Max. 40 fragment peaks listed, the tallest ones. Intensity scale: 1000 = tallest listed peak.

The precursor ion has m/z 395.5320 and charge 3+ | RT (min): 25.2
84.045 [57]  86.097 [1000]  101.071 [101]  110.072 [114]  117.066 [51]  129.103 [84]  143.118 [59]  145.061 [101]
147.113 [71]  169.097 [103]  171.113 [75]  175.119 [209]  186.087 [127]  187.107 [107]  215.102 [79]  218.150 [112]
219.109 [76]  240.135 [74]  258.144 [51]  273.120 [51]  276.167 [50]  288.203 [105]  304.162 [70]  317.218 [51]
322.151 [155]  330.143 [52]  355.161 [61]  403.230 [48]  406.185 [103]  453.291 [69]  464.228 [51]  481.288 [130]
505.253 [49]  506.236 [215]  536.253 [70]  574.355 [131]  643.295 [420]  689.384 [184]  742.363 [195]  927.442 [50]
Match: IGSGQVHW(+15.99)ER
Chance of being right: 90%
Competing matches: none in contention
PTMs: oxidation on W8 | Elemental formula: C51H77N17O16 | Calculated mass: 1183.5734 Da | Precursor error: +0.6 ppm | Intensity explained: 67% | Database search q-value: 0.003
Explained peaks: Imm-E-H2O (84.045), Imm-L/I (86.097), Imm-Q (101.071), Imm-H (110.072), int(GS-CO) (117.066), a2 (143.118), int(GS) (145.061), b2 (171.113), y1 (175.119), int(GQ) (186.087), b3-H2O (240.135), b3 (258.144), int(SGQ) (273.120), y2 (304.162), y4++ (322.151), int(GSGQ) (330.143), y7++ (464.228), y3 (506.236), y9++ (536.253), y4 (643.295), y5 (742.363), y7 (927.442)

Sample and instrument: The sample under study is from Dreissena polymorpha. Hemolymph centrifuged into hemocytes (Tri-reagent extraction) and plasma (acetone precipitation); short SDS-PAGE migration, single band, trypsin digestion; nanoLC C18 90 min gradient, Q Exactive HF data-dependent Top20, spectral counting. Proteins were digested with trypsin. The mass spectrometer used for acquisition was Q Exactive HF.